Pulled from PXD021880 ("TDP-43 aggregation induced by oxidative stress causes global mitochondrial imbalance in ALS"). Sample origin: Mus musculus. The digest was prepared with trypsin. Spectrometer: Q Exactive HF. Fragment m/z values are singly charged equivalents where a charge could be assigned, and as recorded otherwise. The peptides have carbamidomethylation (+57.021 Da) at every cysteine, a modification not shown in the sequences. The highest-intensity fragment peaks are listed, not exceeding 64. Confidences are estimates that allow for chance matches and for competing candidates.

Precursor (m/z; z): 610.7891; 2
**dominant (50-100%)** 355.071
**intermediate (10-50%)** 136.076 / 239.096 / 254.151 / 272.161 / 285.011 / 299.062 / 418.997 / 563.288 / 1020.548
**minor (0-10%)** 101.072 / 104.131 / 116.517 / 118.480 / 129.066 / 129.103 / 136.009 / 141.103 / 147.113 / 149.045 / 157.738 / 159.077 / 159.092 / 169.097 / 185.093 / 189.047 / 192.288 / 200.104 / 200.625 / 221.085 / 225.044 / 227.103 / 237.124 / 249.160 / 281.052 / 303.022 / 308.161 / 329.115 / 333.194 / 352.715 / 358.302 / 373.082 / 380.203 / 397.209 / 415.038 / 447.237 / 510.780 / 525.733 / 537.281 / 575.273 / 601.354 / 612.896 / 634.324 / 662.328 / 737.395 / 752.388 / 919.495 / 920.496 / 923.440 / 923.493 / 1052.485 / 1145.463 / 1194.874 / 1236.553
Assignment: APENFSQNWK [fairly high, 90%]
PTMs: none | Molecular formula: C55H77N15O17 | Bond coverage: 7 of 9 | Protein: RNA exonuclease 4 (Rexo4, Q6PAQ4) | Organism: Mus musculus | Stretches of unproven order: N4-F5, S6-Q7
Assignments:
101.072,Imm-Q
129.103,y1-H2O
141.103,a2
147.113,y1
159.092,Imm-W
169.097,b2
333.194,y2
447.237,y3
575.273,y9^2
662.328,y5
923.440,y7
1052.485,y8